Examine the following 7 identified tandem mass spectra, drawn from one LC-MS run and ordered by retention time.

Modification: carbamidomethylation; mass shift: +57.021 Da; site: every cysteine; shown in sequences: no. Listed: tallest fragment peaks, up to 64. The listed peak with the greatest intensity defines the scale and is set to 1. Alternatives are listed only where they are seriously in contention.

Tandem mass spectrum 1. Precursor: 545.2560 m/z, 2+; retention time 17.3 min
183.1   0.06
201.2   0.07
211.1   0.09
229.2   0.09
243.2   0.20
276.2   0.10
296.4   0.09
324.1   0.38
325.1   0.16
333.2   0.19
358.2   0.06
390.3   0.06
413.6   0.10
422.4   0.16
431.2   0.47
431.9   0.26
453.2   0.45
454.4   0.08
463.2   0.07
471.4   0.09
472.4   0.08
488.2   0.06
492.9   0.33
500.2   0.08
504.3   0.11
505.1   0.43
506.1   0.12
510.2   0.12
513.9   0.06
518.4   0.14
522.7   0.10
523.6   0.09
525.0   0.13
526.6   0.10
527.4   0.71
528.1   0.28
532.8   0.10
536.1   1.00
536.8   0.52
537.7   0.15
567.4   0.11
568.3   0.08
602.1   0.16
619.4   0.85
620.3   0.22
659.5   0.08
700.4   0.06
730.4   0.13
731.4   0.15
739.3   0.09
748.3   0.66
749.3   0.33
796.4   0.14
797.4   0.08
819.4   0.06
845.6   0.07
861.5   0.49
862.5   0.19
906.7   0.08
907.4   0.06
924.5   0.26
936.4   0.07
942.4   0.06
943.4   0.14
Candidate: EVLENN(+0.98)GGKE
Posterior probability: 98%
Mods: deamidation on N6; Elemental formula: C44H72N12O20; Precursor neutral mass: 1088.497 Da; Residues the ladder does not order: E1-V2, K9-E10
Annotated peaks:
* 201.2 = a2
* 211.1 = b2-18
* 229.2 = b2
* 276.2 = y2
* 324.1 = b3-18
* 333.2 = y3
* 390.3 = y4
* 431.2 = y8(2+)
* 453.2 = b4-18
* 471.4 = b4
* 488.2 = y5-17
* 505.1 = y5
* 506.1 = y5 13C
* 536.1 = p-18(2+)
* 567.4 = b5-18
* 619.4 = y6
* 620.3 = y6 13C
* 700.4 = b6
* 730.4 = y7-18
* 731.4 = y7-17
* 739.3 = b7-18
* 748.3 = y7
* 749.3 = y7 13C
* 796.4 = b8-18
* 797.4 = b8-18 13C
* 861.5 = y8
* 862.5 = y8 13C
* 924.5 = b9-18
* 943.4 = y9-17

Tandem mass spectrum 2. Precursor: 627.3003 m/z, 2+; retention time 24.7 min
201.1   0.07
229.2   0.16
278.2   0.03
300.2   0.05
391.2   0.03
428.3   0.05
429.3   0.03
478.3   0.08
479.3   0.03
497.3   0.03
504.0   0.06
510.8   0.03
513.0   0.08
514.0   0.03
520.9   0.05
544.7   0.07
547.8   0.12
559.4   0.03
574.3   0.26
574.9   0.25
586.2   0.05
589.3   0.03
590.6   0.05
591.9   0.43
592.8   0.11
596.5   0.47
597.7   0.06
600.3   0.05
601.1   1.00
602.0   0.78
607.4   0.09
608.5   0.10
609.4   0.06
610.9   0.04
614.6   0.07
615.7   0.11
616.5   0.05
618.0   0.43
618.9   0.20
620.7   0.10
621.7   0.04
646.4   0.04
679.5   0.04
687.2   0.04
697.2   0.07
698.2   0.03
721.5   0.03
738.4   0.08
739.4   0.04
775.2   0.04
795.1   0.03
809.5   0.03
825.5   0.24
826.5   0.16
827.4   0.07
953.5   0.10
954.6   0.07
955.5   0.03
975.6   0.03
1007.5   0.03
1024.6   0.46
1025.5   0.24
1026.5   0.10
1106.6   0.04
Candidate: VEAQSMESIMK picked at isotope +1
Posterior probability: 99%
Mods: none; Elemental formula: C51H89N13O19S2; Precursor neutral mass: 1252.586 Da (M+1 peak); Residues the ladder does not order: V1-E2
Annotated peaks:
* 201.1 = a2
* 229.2 = b2
* 278.2 = y2
* 300.2 = b3
* 391.2 = y3
* 428.3 = b4
* 478.3 = y4
* 479.3 = y4 13C
* 497.3 = b5-18
* 513.0 = y9(2+)
* 589.3 = y5-18
* 607.4 = y5
* 618.0 = p-18(2+)
* 646.4 = b6
* 738.4 = y6
* 739.4 = y6 13C
* 825.5 = y7
* 826.5 = y7 13C
* 953.5 = y8
* 954.6 = y8 13C
* 975.6 = b9
* 1007.5 = y9-17
* 1024.6 = y9
* 1025.5 = y9 13C
* 1106.6 = b10

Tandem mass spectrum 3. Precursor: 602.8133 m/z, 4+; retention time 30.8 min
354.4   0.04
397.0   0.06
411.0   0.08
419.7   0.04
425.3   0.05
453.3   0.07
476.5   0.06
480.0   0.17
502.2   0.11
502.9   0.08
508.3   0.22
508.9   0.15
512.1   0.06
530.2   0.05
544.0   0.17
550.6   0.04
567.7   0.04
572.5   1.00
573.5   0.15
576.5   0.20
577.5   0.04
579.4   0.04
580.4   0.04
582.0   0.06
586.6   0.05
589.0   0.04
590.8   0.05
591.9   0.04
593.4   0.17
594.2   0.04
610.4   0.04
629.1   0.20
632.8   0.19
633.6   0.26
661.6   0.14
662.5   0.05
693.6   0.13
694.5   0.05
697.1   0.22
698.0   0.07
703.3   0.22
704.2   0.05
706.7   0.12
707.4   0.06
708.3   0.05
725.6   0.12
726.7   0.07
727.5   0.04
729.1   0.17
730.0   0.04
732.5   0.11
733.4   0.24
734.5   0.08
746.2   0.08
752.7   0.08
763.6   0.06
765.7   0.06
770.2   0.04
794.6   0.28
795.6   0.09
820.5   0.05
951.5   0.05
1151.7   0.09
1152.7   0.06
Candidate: IVEGPNPLMAELGAGGPATDVDKR picked at isotope +1
Posterior probability: 99%
Mods: none; Elemental formula: C103H171N29O35S; Precursor neutral mass: 2407.224 Da (M+1 peak); Residues the ladder does not order: I1-V2, E3-N6, G16-A18, T19-R24
Annotated peaks:
* 411.0 = b8(2+)
* 480.0 = y9(2+)
* 508.3 = y10(2+)
* 544.0 = y11(2+)
* 572.5 = y12(2+)
* 576.5 = b11(2+)
* 593.4 = b6-17
* 594.2 = b6-17 13C
* 610.4 = b6
* 629.1 = y13(2+)
* 632.8 = b12(2+)
* 661.6 = b13(2+)
* 693.6 = y14(2+)
* 697.1 = b14(2+)
* 707.4 = b7
* 725.6 = b15(2+)
* 729.1 = y15(2+)
* 732.5 = y22(3+)
* 733.4 = y6
* 734.5 = y6 13C
* 794.6 = y16(2+)
* 820.5 = b8
* 951.5 = b9
* 1151.7 = b11
* 1152.7 = b11 13C

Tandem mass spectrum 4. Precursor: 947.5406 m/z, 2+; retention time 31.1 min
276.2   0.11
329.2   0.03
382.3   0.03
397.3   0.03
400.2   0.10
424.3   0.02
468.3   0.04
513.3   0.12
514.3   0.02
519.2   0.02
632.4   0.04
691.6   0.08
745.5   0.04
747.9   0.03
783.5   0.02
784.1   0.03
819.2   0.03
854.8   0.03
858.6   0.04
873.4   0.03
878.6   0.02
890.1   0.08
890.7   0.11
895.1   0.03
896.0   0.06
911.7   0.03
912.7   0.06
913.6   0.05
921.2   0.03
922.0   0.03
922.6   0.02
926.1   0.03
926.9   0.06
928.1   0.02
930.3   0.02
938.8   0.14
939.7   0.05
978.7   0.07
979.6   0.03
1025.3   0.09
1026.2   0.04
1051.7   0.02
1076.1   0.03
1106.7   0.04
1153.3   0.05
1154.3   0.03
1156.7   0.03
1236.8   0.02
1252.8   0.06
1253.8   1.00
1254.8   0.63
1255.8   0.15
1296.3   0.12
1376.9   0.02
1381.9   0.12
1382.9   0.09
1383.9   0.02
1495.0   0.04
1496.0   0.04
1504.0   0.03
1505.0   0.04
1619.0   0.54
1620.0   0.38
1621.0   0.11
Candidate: DAAAALKPGQILLLQN(+0.98)TR
Posterior probability: 95%
Mods: deamidation on N16; Elemental formula: C83H144N24O26; Precursor neutral mass: 1893.067 Da; Residues the ladder does not order: G9-I11, T17-R18
Annotated peaks:
* 276.2 = y2
* 329.2 = b4
* 382.3 = b5-18
* 400.2 = b5
* 513.3 = b6
* 514.3 = b6 13C
* 519.2 = y4
* 632.4 = y5
* 691.6 = y12(2+)
* 745.5 = y6
* 783.5 = y14(2+)
* 819.2 = y15(2+)
* 858.6 = y7
* 890.1 = y17(2+)
* 938.8 = p-18(2+)
* 1156.7 = y10
* 1236.8 = y11-17
* 1253.8 = y11
* 1254.8 = y11 13C
* 1381.9 = y12
* 1382.9 = y12 13C
* 1495.0 = y13
* 1504.0 = b15
* 1505.0 = b15 13C
* 1619.0 = b16
* 1620.0 = b16 13C

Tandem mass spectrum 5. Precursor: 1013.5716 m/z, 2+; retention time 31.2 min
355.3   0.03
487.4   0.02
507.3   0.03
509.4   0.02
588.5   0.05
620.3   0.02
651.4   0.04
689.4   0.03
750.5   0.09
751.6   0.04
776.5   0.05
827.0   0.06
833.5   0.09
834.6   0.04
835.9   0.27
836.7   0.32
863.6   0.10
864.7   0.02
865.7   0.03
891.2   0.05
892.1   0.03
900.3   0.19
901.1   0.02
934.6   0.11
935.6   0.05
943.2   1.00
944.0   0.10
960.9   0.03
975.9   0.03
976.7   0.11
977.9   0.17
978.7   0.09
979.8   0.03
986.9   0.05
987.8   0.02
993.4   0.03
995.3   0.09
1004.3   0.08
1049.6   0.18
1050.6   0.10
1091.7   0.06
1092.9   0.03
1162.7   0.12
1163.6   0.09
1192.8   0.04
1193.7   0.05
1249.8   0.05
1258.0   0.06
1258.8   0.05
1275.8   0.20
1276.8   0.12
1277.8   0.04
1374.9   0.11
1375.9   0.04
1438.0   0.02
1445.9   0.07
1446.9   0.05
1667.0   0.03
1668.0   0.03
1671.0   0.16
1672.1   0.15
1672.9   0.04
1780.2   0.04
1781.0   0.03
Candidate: LIQPGAAVILDTGSTTGAIAR picked at isotope +1
Posterior probability: 99%
Mods: none; Elemental formula: C88H153N25O29; Precursor neutral mass: 2025.129 Da (M+1 peak); Residues the ladder does not order: P4-G5, G17-A18, A20-R21
Annotated peaks:
* 355.3 = b3
* 487.4 = y5
* 509.4 = b5
* 588.5 = y6
* 651.4 = b7
* 689.4 = y7
* 750.5 = b8
* 751.6 = b8 13C
* 776.5 = y8
* 827.0 = y18-18(2+)
* 833.5 = y9
* 834.6 = y9 13C
* 835.9 = y18(2+)
* 863.6 = b9
* 864.7 = b9 13C
* 900.3 = y19(2+)
* 934.6 = y10
* 935.6 = y10 13C
* 976.7 = b10
* 1004.3 = p-18(2+)
* 1049.6 = y11
* 1050.6 = y11 13C
* 1091.7 = b11
* 1092.9 = b11 13C
* 1162.7 = y12
* 1163.6 = y12 13C
* 1192.8 = b12
* 1249.8 = b13
* 1275.8 = y13
* 1276.8 = y13 13C
* 1374.9 = y14
* 1375.9 = y14 13C
* 1438.0 = b15
* 1445.9 = y15
* 1446.9 = y15 13C
* 1667.0 = b18
* 1668.0 = b18 13C
* 1671.0 = y18
* 1672.1 = y18 13C
* 1780.2 = b19

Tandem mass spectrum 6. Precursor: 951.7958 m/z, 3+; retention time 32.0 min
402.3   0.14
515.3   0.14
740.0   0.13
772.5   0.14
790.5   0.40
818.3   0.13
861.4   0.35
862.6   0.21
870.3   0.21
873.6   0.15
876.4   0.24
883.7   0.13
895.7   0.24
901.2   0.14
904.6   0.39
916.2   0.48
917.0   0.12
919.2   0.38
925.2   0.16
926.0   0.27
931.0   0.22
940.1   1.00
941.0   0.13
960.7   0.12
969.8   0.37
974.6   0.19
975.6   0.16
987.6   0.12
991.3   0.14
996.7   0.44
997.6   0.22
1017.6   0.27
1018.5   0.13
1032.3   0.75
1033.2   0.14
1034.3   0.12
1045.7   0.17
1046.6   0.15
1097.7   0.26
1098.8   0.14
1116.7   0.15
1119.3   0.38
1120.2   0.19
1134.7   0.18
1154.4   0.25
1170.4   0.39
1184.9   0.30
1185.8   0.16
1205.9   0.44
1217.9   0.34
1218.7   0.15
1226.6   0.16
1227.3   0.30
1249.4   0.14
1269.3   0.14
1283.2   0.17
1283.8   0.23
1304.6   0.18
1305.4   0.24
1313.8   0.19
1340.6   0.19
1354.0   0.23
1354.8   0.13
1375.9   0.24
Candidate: ILEEMGLEHCGAHGTTAALAMLNDAVK picked at isotope +1
Posterior probability: 99%
Mods: only the fixed ones; Elemental formula: C120H198N34O40S3; Precursor neutral mass: 2852.366 Da (M+1 peak); Residues the ladder does not order: G6-E8, C10-A12, G14-T15, N23-V26
Annotated peaks:
* 772.5 = y7-18
* 790.5 = y7
* 861.4 = y8
* 862.6 = y8 13C
* 876.4 = y25(3+)
* 895.7 = b17-18(2+)
* 901.2 = y18(2+)
* 904.6 = b17(2+)
* 931.0 = b18-18(2+)
* 940.1 = b18(2+)
* 969.8 = y19(2+)
* 974.6 = y9
* 987.6 = b19-18(2+)
* 996.7 = b19(2+)
* 1032.3 = b20(2+)
* 1045.7 = y10
* 1097.7 = b21(2+)
* 1116.7 = y11
* 1119.3 = y22(2+)
* 1154.4 = b22(2+)
* 1184.9 = y23(2+)
* 1217.9 = y12
* 1249.4 = y24(2+)
* 1304.6 = b25(2+) or y25-18(2+)
* 1313.8 = y25(2+)
* 1340.6 = b12
* 1354.0 = b26(2+)
* 1375.9 = y14

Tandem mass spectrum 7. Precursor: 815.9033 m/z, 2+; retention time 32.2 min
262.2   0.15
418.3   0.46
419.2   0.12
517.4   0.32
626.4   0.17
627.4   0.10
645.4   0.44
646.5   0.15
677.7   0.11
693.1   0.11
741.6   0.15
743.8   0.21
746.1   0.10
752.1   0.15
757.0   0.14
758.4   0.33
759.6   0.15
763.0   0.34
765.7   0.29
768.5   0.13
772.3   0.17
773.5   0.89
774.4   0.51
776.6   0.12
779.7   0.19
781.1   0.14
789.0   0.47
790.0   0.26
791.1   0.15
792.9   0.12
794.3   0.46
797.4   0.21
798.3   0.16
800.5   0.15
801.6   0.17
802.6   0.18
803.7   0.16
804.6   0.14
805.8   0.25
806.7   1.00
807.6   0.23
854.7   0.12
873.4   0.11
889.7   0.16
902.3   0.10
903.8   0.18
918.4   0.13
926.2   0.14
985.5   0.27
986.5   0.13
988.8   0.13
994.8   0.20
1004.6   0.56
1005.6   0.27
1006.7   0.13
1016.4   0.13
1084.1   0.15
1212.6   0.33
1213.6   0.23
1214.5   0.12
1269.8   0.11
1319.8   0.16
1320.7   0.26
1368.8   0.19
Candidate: YFTDVDMIQVGVSR picked at isotope +1
Posterior probability: 99%
Mods: none; Elemental formula: C72H112N18O23S; Precursor neutral mass: 1629.792 Da (M+1 peak); Residues the ladder does not order: Y1-F2, T3-V5, G11-V12, S13-R14
Annotated peaks:
* 262.2 = y2
* 418.3 = y4
* 419.2 = y4 13C
* 517.4 = y5
* 626.4 = b5
* 645.4 = y6
* 646.5 = y6 13C
* 758.4 = y7
* 806.7 = p-18(2+)
* 889.7 = y8
* 985.5 = b8
* 1004.6 = y9
* 1005.6 = y9 13C
* 1212.6 = b10
* 1213.6 = b10 13C
* 1319.8 = y12
* 1368.8 = b12

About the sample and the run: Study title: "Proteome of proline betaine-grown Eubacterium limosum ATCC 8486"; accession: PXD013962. Sample: Eubacterium limosum. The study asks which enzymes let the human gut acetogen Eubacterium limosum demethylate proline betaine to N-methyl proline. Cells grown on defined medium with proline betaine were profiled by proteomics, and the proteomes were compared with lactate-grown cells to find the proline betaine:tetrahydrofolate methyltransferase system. Sample conditions: strain: ATCC 8486; material: cells; medium: defined medium with 50 mM proline betaine; treatment: growth substrate proline betaine. Digestion: trypsin. The data come from Orbitrap Fusion. MS2 resolution: low (0.5 m/z tolerance).